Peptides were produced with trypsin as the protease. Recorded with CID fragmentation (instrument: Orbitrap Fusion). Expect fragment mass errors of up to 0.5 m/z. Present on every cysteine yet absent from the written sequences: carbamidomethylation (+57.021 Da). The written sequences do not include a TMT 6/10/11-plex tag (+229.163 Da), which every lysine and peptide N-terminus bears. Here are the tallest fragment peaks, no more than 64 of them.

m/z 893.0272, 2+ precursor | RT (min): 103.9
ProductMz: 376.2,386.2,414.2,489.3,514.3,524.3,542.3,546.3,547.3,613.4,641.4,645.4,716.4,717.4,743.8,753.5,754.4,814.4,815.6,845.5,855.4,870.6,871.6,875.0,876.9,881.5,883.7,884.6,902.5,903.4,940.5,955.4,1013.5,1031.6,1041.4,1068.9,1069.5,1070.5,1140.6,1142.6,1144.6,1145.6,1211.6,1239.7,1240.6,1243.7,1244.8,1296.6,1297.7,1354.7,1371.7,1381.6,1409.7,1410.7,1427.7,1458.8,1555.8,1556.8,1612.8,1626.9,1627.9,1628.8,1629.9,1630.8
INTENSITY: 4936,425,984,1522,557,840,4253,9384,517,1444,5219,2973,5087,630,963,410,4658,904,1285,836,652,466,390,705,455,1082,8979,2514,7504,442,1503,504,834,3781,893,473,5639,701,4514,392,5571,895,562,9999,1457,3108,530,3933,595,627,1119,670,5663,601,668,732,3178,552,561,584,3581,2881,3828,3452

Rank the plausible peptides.
PSQVLEGEAVGIK, probability 0.99

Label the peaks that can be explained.
376.2,y1
489.3,y2
546.3,y3
645.4,y4
716.4,y5
845.5,y6
902.5,y7
1031.6,y8
1144.6,y9
1243.7,y10
1371.7,y11
1458.8,y12
414.2,b2
542.3,b3
641.4,b4
754.4,b5
940.5,b7
1069.5,b8
1140.6,b9
1239.7,b10
1296.6,b11
1409.7,b12
1013.5,y8-18
1354.7,y11-17
524.3,b3-18
386.2,a2
514.3,a3
613.4,a4
1211.6,a10
547.3,y3 isotope
717.4,y5 isotope
903.4,y7 isotope
1070.5,b8 isotope
1145.6,y9 isotope
1240.6,b10 isotope
1244.8,y10 isotope
1297.7,b11 isotope
1410.7,b12 isotope

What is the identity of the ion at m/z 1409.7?
Peak at m/z 1409.7, assigned b12: the first 12 residues (PSQVLEGEAVGI), charge 1+.

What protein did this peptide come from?
Integrin alpha-7 (ITGA7, Q13683), residues 469 to 481.

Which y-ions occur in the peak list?
y1, y2, y3, y4, y5, y6, y7, y8, y9, y10, y11 and y12.